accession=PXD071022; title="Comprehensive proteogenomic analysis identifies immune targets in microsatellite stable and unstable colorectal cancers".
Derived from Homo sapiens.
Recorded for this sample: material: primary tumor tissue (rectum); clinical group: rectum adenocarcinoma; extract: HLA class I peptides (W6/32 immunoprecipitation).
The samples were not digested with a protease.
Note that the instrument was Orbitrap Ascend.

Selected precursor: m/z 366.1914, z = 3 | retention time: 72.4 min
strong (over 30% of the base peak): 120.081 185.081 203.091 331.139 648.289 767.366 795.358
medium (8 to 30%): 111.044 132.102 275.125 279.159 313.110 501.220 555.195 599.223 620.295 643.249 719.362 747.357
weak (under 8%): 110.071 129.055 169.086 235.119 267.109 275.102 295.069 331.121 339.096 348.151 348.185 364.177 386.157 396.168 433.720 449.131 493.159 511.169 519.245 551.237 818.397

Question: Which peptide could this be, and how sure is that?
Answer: FPHHEFVAL - near certain

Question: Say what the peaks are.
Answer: {"immonium F": 120.081, "a6+": 767.366, "b5+": 648.289, "b6+": 795.358, "a5+": 620.295, "y1+": 132.102, "int PHHEFV": 747.357, "int PHHE": 501.220, "immonium H": 110.071, "b4+": 519.245, "b3-H2O+": 364.177, "int HHEF": 551.237}